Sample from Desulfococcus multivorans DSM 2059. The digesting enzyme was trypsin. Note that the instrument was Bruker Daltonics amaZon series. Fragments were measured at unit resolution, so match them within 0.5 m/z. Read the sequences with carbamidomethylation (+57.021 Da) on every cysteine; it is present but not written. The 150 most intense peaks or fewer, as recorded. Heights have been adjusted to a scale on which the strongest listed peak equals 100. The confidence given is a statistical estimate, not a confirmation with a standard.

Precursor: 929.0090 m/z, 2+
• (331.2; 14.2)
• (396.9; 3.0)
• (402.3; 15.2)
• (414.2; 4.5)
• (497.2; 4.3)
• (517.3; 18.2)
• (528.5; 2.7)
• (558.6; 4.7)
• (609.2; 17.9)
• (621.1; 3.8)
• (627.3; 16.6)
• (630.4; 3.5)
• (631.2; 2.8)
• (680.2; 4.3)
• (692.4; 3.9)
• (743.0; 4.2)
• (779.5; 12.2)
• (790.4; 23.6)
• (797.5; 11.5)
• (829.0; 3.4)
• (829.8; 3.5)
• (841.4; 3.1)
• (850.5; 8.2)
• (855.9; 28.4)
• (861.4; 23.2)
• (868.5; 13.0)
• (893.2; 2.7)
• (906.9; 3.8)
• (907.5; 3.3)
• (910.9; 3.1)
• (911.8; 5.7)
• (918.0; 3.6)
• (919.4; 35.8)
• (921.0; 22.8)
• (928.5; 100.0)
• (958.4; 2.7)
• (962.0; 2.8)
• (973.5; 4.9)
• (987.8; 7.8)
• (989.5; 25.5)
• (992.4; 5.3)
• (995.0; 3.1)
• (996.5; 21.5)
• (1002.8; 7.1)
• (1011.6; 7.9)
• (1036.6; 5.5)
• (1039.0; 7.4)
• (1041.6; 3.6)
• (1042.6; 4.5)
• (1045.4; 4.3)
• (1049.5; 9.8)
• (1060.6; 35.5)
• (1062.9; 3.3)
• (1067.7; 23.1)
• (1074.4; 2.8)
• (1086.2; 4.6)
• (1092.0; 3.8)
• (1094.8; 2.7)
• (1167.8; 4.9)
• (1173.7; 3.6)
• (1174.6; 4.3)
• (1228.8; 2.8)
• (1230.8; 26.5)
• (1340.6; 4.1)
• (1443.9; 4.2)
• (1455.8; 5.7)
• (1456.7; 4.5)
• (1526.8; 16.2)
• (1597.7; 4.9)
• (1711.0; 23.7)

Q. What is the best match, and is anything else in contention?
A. LSAAAGGVGLAQACLDAAIK
Chance of being right: 99%

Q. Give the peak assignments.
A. 331.2 y(3)+ | 402.3 y(4)+ | 414.2 b(5)+ | 517.3 y(5)+ | 528.5 b(7)+ | 609.2 b(8)-H2O+ | 627.3 b(8)+ | 630.4 y(6)+ | 779.5 b(10)-H2O+ | 790.4 y(7)+ | 797.5 b(10)+ | 829.0 y(18)++ | 850.5 b(11)-H2O+ | 861.4 y(8)+ | 868.5 b(11)+ | 921.0 p-NH3++ | 989.5 y(9)+ | 996.5 b(12)+ | 1042.6 y(10)-H2O+ | 1049.5 b(13)-H2O+ | 1060.6 y(10)+ | 1067.7 b(13)+ | 1173.7 y(11)+ | 1230.8 y(12)+ | 1340.6 b(15)+ | 1443.9 y(15)+ | 1455.8 b(16)+ | 1456.7 b(16)+ M+1 | 1526.8 b(17)+ | 1597.7 b(18)+ | 1711.0 b(19)+

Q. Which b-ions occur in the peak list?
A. b5, b7, b8, b10, b11, b12, b13, b15, b16, b17, b18 and b19.

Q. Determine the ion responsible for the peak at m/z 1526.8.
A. Peak m/z 1526.8 -> b(17)+: the first 17 residues (LSAAAGGVGLAQACLDA), charge 1+.